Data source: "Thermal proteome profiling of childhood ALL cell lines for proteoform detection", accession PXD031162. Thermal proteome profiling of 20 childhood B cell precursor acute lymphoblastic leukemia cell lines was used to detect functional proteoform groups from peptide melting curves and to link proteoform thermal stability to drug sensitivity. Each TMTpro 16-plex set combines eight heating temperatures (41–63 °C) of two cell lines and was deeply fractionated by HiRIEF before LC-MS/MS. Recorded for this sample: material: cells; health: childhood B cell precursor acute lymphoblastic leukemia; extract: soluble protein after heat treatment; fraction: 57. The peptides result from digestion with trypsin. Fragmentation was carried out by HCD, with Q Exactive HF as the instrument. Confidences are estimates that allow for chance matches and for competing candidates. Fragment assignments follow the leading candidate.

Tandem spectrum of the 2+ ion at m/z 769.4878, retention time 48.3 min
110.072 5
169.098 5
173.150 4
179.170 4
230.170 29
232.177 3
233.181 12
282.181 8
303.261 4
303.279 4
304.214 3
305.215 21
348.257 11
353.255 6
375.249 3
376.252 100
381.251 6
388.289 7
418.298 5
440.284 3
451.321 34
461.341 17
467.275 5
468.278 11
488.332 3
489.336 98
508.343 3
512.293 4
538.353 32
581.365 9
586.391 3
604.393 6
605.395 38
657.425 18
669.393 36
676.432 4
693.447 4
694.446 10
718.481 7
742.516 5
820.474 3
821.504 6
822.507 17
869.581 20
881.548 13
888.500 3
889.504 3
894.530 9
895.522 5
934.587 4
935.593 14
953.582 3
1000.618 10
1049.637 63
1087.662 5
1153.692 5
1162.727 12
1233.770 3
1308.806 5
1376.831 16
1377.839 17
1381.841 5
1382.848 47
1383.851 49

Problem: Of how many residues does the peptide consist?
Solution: The peptide has 9 residues.

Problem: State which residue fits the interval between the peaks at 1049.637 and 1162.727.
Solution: Delta = 113.090; match: leucine or isoleucine (L/I) (residue mass 113.084).

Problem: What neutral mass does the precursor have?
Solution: The expression (m/z − 1.00728) × 2 evaluates to 1536.961 Da.

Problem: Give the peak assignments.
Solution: 451.321 (y1) | 538.353 (y2) | 669.393 (y3) | 881.548 (y5) | 1049.637 (y7) | 1162.727 (y8) | 376.252 (b1) | 489.336 (b2) | 586.391 (b3) | 657.425 (b4) | 869.581 (b6) | 1000.618 (b7) | 1087.662 (b8) | 468.278 (y6-NH3++) | 348.257 (a1) | 461.341 (a2) | 169.098 (int PA) | 282.181 (int LPA) | 381.251 (int PALV) | 512.293 (int PALVM) | 305.215 (whole tag)

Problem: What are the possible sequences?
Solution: (tmtpro)-ALPALVMSK(tmtpro)
Certainty: secure